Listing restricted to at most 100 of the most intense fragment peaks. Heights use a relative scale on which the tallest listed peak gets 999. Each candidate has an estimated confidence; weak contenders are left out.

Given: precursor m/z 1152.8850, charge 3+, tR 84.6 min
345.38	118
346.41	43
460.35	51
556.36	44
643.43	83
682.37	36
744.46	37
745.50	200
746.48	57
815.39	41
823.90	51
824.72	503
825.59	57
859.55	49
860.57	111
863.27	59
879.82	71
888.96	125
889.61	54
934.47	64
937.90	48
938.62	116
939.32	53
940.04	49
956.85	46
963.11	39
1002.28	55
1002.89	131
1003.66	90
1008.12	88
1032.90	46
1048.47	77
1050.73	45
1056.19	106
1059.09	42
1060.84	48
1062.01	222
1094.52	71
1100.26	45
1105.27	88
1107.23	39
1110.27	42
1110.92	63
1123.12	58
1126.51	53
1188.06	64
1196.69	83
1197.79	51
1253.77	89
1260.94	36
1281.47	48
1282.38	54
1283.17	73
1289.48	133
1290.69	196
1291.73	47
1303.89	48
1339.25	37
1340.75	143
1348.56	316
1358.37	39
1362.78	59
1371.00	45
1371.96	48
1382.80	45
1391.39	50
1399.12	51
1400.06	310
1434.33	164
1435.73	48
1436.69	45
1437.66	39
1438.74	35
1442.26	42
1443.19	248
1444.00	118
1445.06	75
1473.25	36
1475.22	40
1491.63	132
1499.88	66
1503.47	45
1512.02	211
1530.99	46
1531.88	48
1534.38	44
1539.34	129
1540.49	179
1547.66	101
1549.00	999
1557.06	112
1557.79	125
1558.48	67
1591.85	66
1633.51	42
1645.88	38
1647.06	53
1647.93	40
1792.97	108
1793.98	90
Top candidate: QFC(cam)HSGYANGFALKVEPSQFGRDDTALN(deam)GIR
Confidence in the match: 0.70
Close rivals: QFC(cam)HSGYANGFALKVEPSQ(deam)FGRDDTALNGIR, probability 0.25
Taxon: Gallus gallus
Neutral mass: 3455.633 Da
Peak assignments, assuming the first: 345.38 -> y3; 460.35 -> y4; 745.50 -> y7; 860.57 -> y8; 824.72 -> y15^2; 888.96 -> y16^2; 938.62 -> y17^2; 1002.89 -> y18^2; 1059.09 -> y19^2; 1196.69 -> y22^2; 1253.77 -> y23^2; 1289.48 -> y24^2; 1371.00 -> y25^2; 1008.12 -> y28^3; 1340.75 -> b12; 1557.06 -> b28^2; 643.43 -> b5-17; 934.47 -> b8-17; 1048.47 -> b9-17; 1435.73 -> b13-18; 1792.97 -> b16-17; 1348.56 -> b24-17^2; 746.48 -> y7 isotope; 1793.98 -> b16-17 isotope

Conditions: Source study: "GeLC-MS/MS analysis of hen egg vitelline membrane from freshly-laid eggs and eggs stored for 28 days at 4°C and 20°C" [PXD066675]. Sample origin: Gallus gallus. Sample details: strain: Lohmann Tradition laying hens; material: egg vitelline membrane; time: 28 days storage; treatment: storage at 4 °C. Digestion protease: trypsin. Acquisition instrument: LTQ Orbitrap Velos. Fragments were measured at unit resolution, so match them within 0.5 m/z.